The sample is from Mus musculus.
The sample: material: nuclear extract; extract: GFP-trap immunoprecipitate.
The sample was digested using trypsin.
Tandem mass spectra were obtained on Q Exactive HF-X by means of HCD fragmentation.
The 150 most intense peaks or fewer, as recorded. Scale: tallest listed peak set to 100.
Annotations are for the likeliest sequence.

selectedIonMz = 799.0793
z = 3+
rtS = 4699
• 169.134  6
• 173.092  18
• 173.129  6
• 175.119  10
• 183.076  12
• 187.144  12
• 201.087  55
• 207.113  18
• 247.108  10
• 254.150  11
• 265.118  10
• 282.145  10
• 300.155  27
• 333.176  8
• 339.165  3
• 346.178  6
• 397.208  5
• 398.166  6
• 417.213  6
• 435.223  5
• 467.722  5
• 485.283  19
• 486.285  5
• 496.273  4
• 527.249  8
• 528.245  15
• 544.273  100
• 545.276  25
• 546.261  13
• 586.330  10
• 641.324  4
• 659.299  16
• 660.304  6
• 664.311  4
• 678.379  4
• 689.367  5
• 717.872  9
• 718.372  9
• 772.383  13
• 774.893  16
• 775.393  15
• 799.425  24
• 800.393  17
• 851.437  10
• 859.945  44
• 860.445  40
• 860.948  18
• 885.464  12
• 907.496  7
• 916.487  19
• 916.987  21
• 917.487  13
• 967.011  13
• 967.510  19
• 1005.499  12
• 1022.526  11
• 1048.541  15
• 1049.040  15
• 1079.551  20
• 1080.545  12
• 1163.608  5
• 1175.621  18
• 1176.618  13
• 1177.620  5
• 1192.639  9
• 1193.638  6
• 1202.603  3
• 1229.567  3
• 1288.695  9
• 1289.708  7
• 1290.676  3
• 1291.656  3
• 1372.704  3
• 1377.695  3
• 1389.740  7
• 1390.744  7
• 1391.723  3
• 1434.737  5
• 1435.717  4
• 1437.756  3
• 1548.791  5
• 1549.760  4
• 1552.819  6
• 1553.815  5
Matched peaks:
333.176 y3 +GEK
544.273 y5 +PN
659.299 y6 +D
772.383 y7 +L
885.464 y8 +L
1022.526 y9 +H
1079.551 y10 +G
1192.639 y11 +L
689.367 y13^2+ +GQ
1434.737 y14 +G
717.872 y14^2+
1548.791 y15 +N
774.893 y15^2+
859.945 y17^2+ +GL
916.487 y18^2+ +L
967.011 y19^2+ +T
1048.541 y20^2+ +Y
201.087 b2 +EA
300.155 b3 +V
527.249 y5-NH3
1005.499 y9-NH3
851.437 y17-NH3^2+
183.076 b2-H2O
282.145 b3-H2O
546.261 b5-H2O
173.092 a2
247.108 int. YT-H2O
265.118 int. YT
398.166 int. PNGE
435.223 int. AVYT
545.276 y5 13C
660.304 y6 13C
718.372 y14^2+ 13C
775.393 y15^2+ 13C
860.445 y17^2+ 13C
860.948 y17^2+ 13C2
916.987 y18^2+ 13C
917.487 y18^2+ 13C2
967.510 y19^2+ 13C
1049.040 y20^2+ 13C
1080.545 y10 13C
1193.638 y11 13C
Rank 1: EAVYTLGLNGGQLGHLLDPNGEK 99%
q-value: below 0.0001 | Source protein: Inhibitor of Bruton tyrosine kinase (Ibtk, Q6ZPR6) | Residues: 302-324 | Taxon: Mus musculus | Order not fixed by the main ion series: E1-A2, G7-L8, G11-Q12, P19-N20, G21-K23